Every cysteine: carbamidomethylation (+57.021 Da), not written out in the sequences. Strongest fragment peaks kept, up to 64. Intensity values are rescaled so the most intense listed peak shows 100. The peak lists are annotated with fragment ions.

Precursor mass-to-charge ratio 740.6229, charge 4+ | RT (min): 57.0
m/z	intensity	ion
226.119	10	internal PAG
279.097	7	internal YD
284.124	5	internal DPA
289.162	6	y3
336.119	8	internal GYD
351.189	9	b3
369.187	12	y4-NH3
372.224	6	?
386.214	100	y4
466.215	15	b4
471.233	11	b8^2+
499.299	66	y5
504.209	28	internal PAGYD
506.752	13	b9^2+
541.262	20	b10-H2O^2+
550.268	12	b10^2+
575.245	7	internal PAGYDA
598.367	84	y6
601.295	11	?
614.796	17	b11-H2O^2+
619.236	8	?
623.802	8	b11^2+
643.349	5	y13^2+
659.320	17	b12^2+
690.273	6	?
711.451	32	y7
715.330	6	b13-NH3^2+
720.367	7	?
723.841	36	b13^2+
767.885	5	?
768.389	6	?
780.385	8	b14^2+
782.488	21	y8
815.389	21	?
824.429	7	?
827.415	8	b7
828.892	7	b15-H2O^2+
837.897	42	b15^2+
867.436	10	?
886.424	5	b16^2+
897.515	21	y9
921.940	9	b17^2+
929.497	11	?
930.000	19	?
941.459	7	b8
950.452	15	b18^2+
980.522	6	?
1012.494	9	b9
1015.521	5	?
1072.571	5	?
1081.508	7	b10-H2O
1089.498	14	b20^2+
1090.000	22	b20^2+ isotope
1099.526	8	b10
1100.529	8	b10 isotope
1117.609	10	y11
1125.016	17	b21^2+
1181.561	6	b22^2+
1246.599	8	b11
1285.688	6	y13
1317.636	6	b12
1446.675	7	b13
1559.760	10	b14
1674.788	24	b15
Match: RGHN(deam)FTLNASFAEIDPAGYDALVIPGGR
Posterior probability: 0.98
Other contenders: none found
Theoretical neutral mass: 2958.4624 Da
Precursor mass error: +0.0 ppm
Source protein: DJ-1/PfpI family protein (thiJ, Q0KEM7)
Protein positions: 62-89
Organism: Cupriavidus necator
Neutral mass: 2958.462 Da

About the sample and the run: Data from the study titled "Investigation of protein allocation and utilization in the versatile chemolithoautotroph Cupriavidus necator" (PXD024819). The biological source of the sample is Cupriavidus necator H16. Experimental condition: strain: H16 (DSM 428); genome: GCA_000009285.2; material: whole cells; setting: chemostat steady state; medium: minimal medium, ammonium limitation (fructose carbon source); dilution rate: 0.20 per hour. Digestion was done with trypsin. MS instrument: Q Exactive HF | fragmentation: HCD.